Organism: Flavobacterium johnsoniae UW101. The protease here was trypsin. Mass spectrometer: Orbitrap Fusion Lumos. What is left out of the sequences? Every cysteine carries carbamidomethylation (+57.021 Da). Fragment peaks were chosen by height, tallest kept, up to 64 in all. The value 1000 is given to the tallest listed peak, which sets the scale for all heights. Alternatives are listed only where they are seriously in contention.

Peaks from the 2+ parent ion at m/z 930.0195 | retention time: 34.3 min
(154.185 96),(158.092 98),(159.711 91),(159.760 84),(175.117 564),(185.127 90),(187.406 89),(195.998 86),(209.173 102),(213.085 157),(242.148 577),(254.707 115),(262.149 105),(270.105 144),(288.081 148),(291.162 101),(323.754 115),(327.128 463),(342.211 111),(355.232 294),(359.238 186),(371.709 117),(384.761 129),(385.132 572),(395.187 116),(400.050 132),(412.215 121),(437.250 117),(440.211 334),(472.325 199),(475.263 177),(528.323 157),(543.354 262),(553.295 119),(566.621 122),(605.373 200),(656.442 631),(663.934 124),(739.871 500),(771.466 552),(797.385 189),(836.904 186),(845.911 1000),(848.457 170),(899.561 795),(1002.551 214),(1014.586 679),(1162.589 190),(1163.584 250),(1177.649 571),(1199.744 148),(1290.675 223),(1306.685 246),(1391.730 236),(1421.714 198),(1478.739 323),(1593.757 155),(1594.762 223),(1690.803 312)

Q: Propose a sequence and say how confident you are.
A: LQLITKCGIQLVTESR
Match confidence: 99%

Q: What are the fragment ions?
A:
m/z 175.117: y1
m/z 262.149: y2
m/z 1002.551: y9
m/z 1162.589: y10
m/z 1290.675: y11
m/z 1391.730: y12
m/z 242.148: b2
m/z 355.232: b3
m/z 158.092: y1-17
m/z 1163.584: y10 isotope
Likely also present: AVPDGDEYDKDIALAIR/2 at m/z 930.96, with y3 359.238, b5 440.211, y4 472.325, y5 543.354, y6 656.442, y7 771.466, y8 899.561, y9 1014.586, y10 1177.649, y11 1306.685, y12 1421.714, y13 1478.739, y14 1593.757